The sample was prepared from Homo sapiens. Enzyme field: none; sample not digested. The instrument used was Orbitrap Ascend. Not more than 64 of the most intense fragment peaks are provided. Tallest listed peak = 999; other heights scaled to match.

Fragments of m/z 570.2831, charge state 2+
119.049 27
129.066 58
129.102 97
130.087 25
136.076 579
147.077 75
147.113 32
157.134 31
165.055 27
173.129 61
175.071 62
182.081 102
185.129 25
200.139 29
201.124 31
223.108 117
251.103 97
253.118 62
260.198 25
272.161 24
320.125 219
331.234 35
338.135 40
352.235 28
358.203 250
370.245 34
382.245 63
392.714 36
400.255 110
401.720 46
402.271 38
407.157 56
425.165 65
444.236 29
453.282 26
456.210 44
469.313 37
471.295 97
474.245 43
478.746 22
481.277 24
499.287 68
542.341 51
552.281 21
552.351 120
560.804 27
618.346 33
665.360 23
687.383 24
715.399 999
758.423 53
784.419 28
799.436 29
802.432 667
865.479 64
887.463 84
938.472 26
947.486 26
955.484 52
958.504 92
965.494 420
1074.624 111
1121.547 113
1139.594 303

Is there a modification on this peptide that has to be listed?
No modification to report.

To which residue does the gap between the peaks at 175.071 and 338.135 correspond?
The gap amounts to 163.064; the matching residue is tyrosine (Y) at residue mass 163.063.

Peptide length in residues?
Number of residues: 11.

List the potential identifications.
SSYSPSEAALK, very strong, 99%

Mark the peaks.
y_1 147.113, y_2 260.198, y_3 331.234, y_4 402.271, y_6 618.346, y_7 715.399, y_7^2+ 358.203, y_8 802.432, y_8^2+ 401.720, y_9 965.494, b_2 175.071, b_3 338.135, b_4 425.165, y_1-18 129.102, y_1-17 130.087, y_8-18 784.419, y_8-18^2+ 392.714, y_9-18 947.486, y_9-18^2+ 474.245, b_3-18 320.125, b_4-18 407.157, a_2 147.077, AL-28 internal 157.134, AL internal 185.129, SY-28 internal 223.108, SY internal 251.103, PSEAA internal 456.210, Imm-Y 136.076

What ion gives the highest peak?
The peak at m/z 715.399 comes from y_7, that is, the last 7 residues (PSEAALK), charge 1+.

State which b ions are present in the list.
b2, b3 and b4.

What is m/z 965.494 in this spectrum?
You are looking at y_9 at m/z 965.494, which corresponds to the last 9 residues (YSPSEAALK), charge 1+.

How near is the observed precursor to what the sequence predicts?
Theory gives m/z 570.2826; the error is then +0.9 ppm.